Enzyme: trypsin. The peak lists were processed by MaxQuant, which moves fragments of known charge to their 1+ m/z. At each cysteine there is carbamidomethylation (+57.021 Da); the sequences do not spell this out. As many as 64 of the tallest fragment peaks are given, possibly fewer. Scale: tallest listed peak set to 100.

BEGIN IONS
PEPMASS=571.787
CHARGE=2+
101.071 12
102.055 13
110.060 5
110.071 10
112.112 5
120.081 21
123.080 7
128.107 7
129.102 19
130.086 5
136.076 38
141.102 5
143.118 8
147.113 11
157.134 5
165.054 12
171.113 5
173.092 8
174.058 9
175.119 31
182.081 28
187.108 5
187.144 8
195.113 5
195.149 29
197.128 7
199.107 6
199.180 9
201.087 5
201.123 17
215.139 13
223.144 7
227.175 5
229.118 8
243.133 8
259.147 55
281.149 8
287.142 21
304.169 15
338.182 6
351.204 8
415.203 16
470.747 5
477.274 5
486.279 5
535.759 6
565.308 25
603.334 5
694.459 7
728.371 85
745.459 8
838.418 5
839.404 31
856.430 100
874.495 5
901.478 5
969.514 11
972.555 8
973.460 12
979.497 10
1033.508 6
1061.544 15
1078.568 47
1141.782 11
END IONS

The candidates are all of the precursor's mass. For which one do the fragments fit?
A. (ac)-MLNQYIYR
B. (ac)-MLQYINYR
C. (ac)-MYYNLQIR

Answer: B

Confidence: highly likely, 85%
Peaks accounted for: imm(Q) = 101.07 | imm(Y) = 136.08 | b1 = 174.06 | y1 = 175.12 | a2 = 259.15 | b2 = 287.14 | y2 = 338.18 | b3 = 415.20 | y4 = 565.31 | y5 = 728.37 | y6-NH3 = 839.40 | y6 = 856.43 | y7 = 969.51